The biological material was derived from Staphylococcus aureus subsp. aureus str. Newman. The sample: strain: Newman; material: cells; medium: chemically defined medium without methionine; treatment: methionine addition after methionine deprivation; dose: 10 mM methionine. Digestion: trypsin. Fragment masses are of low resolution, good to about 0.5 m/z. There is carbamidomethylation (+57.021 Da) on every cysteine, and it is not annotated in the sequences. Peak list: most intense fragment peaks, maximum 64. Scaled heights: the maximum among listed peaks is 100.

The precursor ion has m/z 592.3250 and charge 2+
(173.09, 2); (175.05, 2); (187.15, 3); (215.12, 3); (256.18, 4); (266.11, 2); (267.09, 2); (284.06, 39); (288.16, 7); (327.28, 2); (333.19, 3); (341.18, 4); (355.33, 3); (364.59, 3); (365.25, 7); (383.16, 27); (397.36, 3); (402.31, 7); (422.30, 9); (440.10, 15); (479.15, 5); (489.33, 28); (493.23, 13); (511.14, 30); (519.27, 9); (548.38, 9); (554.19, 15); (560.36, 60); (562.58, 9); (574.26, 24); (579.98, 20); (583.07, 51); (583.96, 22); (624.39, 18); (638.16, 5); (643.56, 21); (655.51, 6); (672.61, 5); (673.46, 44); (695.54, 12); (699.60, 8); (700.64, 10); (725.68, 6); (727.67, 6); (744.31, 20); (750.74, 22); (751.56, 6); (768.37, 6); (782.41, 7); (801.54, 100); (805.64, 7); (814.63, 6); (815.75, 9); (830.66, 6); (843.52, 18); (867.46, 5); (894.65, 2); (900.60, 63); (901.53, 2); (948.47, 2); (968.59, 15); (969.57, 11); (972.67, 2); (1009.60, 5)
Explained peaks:
ion	m/z
y1	175.05
a2	256.18
b2-18	266.11
b2	284.06
y2	288.16
a3	355.33
b3-18	365.25
b3	383.16
y3	402.31
b4-18	422.30
b4	440.10
y4	489.33
b5-18	493.23
b5	511.14
y5	560.36
prec-18^2+	583.07
b6	624.39
y6-18	655.51
y6	673.46
b7	695.54
y7	744.31
b8	782.41
y8	801.54
y9	900.60
y9 isotope	901.53
b10	1009.60
Assignment: [Delta:H(2)C(2)]-EQVGALASNIR (prob. 85%); or none of these (prob. 15%)
Mods: an acetaldehyde adduct on the N-terminus | Calculated mass: 1182.6357 Da | Mass error: -0.2 ppm | Share of listed intensity explained: 65% | Bond coverage: 9 of 10 | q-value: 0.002 | Protein's organism: Staphylococcus aureus | Measured neutral mass: 1182.635 Da